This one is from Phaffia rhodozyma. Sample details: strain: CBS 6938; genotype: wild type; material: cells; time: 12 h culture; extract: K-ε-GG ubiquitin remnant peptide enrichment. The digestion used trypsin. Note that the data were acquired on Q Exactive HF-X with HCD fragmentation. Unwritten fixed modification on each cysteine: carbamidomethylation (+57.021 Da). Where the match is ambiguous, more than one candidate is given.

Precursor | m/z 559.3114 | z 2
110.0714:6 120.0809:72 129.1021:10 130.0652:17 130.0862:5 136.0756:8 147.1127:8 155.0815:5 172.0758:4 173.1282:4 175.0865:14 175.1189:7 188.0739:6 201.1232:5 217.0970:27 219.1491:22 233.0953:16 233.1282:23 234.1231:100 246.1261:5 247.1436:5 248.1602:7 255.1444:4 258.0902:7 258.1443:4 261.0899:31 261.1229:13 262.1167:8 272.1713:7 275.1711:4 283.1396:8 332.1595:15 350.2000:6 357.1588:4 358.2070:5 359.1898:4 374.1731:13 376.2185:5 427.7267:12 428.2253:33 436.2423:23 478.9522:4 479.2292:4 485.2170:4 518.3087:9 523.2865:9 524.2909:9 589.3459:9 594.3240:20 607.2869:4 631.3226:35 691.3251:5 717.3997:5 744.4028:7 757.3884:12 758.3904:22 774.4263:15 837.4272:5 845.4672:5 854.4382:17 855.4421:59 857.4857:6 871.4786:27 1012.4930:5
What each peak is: y1 175.1189, y2 272.1713, y4 518.3087, y5 589.3459, y6 717.3997, y7 774.4263, y8 871.4786, y8(2+) 436.2423, b2 247.1436, y2-NH3 255.1444, y8-NH3(2+) 427.7267, a2 219.1491, int. PGQ 283.1396, Imm-F 120.0809
Best candidate: FVPGQAFVPR
Chance of being right: 99%
Formula: C54H80N14O12
Bonds covered: 7 of 9
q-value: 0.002
Protein match: Eukaryotic peptide chain release factor GTP-binding subunit (A0A0F7SH46)
Protein's organism: Phaffia rhodozyma
Measured neutral mass: 1116.608 Da
Residues whose order the peaks leave open: F1-V2, F7-V8